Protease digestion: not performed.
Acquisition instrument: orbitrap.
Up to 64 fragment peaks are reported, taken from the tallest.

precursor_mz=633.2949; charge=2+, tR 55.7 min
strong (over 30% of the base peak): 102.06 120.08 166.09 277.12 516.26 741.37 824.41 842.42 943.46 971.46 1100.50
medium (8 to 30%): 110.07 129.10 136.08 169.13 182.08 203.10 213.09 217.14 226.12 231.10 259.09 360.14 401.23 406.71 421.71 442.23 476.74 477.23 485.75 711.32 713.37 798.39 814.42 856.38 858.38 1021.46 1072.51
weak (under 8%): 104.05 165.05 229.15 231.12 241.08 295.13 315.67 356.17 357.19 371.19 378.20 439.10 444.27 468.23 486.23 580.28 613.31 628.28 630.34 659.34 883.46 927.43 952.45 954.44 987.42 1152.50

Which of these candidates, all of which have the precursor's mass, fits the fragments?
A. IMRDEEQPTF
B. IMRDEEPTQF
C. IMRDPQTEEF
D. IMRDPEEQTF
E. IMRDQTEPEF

C, peptide IMRDPQTEEF.

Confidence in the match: 99%
Peak annotations: 102.06 is E immonium; 104.05 is M immonium; 120.08 is F immonium; 166.09 is y1; 203.10 is internal TE-CO; 213.09 is internal DP; 217.14 is a2; 226.12 is internal PQ; 231.10 is internal TE; 241.08 is internal EE-H2O; 259.09 is internal EE; 277.12 is y2-H2O; 295.13 is y2; 360.14 is internal TEE; 371.19 is b6²⁺; 401.23 is b3; 421.71 is b7²⁺; 477.23 is b8-H2O²⁺; 486.23 is b8²⁺; 516.26 is b4; 613.31 is b5; 713.37 is a6; 741.37 is b6; 814.42 is a7; 824.41 is b7-H2O; 842.42 is b7; 943.46 is a8; 971.46 is b8; 1021.46 is y8; 1072.51 is a9; 1100.50 is b9; 1152.50 is y9